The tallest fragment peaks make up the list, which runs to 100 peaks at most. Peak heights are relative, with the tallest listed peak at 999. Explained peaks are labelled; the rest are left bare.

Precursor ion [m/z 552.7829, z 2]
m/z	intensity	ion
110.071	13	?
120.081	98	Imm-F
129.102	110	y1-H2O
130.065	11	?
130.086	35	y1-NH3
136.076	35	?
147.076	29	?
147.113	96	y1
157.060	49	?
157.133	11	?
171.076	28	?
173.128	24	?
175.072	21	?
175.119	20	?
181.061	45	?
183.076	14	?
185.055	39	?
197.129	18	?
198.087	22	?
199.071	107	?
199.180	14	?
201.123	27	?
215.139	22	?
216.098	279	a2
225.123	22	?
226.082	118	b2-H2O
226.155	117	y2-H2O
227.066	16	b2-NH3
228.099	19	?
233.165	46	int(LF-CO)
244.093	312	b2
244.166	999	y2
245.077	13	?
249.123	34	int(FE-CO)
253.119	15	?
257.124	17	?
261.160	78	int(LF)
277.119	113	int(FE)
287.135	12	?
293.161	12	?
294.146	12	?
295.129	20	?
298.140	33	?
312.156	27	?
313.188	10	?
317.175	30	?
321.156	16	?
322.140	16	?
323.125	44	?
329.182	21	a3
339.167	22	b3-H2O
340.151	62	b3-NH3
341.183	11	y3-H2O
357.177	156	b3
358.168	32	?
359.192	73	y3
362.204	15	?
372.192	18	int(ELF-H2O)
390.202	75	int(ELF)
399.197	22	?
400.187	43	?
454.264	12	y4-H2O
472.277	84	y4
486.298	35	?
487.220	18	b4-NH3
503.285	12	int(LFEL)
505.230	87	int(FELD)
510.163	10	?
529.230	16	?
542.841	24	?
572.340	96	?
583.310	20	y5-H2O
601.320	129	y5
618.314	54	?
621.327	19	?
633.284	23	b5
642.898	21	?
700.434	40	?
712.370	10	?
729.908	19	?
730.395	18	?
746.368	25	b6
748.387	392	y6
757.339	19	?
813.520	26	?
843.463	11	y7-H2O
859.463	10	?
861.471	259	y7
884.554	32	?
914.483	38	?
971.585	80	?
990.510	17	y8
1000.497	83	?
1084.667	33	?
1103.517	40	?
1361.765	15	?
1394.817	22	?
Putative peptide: NELFELDPK
Conf.: very strong, 99%
Modified residues: none
Chemical formula: C50H77N11O17
Theoretical neutral mass: 1103.5499 Da
Matched intensity: 70%
Cleavages seen: 8 of 8
Neutral mass: 1103.551 Da
Residues whose order the peaks leave open: none

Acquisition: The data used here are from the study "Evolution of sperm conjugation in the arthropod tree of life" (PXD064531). Sample details: organism: Cuerna striata; material: spermatostyles (pooled from several males); extract: SDS-PAGE gel slice, in-gel tryptic digest; fraction: gel slice 2. Protein digestion was performed with trypsin. Instrument | Orbitrap Fusion Lumos.